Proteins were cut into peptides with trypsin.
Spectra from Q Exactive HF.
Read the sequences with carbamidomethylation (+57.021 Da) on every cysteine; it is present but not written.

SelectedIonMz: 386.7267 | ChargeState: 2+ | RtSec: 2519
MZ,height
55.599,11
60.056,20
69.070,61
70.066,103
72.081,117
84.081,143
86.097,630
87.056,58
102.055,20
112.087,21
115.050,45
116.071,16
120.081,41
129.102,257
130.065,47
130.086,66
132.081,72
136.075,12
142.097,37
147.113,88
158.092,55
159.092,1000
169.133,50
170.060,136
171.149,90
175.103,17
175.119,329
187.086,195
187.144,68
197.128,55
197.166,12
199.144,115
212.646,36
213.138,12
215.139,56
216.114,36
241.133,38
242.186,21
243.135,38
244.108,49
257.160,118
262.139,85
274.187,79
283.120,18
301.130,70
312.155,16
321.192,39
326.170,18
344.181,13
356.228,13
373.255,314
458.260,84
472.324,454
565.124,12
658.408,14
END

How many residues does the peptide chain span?
Number of residues: 7.

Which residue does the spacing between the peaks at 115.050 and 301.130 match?
A residue mass of 186.079, that of tryptophan (W), matches the observed gap of 186.080.

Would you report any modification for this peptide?
None to report.

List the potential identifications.
- GGWVVVR [firm, 99%]

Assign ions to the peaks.
imm(W) = 159.092, y4 = 472.324, y1 = 175.119, y3 = 373.255, y2-17 = 257.160, imm(V) = 72.081, internal VV = 199.144, internal VV-28 = 171.149, y2 = 274.187, b3 = 301.130, a2 = 87.056, y1-17 = 158.092, internal GW = 244.108, b2 = 115.050, y5-17^2 = 321.192, internal GW-28 = 216.114, imm(R-17) = 112.087, b3-18 = 283.120, y5 = 658.408, y3-17 = 356.228

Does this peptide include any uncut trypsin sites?
No missed cleavages.

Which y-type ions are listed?
y1, y2, y3, y4 and y5.

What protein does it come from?
Large ribosomal subunit protein uL3 (rplC, A0A1I7NCT9, Hyphomicrobium facile), residues 199 to 205.

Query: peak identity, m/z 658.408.
m/z 658.408 is identified as y5, representing the last 5 residues (WVVVR), charge 1+.